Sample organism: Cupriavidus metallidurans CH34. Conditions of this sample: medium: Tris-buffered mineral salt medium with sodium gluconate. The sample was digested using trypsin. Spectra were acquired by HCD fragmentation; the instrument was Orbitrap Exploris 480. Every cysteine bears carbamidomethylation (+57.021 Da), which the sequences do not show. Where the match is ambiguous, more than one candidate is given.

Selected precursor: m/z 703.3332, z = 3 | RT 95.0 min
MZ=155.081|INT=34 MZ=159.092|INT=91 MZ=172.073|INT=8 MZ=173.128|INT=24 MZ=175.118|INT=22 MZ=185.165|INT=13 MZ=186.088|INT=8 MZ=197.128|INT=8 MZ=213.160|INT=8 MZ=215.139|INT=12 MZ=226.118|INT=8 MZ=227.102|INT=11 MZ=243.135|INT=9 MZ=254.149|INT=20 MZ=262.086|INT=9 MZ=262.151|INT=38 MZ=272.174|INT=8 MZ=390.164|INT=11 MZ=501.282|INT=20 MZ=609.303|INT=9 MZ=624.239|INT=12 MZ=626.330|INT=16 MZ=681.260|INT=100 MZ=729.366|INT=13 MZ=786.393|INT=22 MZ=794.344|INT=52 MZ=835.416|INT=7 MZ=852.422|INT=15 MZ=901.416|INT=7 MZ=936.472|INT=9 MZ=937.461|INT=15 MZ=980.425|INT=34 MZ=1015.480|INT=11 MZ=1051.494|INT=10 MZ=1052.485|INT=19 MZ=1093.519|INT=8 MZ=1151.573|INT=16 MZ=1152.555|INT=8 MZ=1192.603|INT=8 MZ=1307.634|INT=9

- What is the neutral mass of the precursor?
  2106.978 Da, i.e. (m/z − 1.00728) × 3.

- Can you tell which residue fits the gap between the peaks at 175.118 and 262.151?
  Measured gap 87.033 versus residue mass 87.032: a match to serine (S).

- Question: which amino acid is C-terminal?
  Arginine, i.e. R.

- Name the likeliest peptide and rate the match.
  LANQQAPEYLWIGCSDSR
Chance of being right: 99%
Other candidates: none found

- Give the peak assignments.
  681.260,y6
159.092,immonium W
794.344,y7
262.151,y2
980.425,y8
175.118,y1
626.330,b6
852.422,b8
624.239,y5
1015.480,b9
390.164,internal PEY
227.102,internal PE
609.303,b6-NH3
186.088,internal AN
1093.519,y9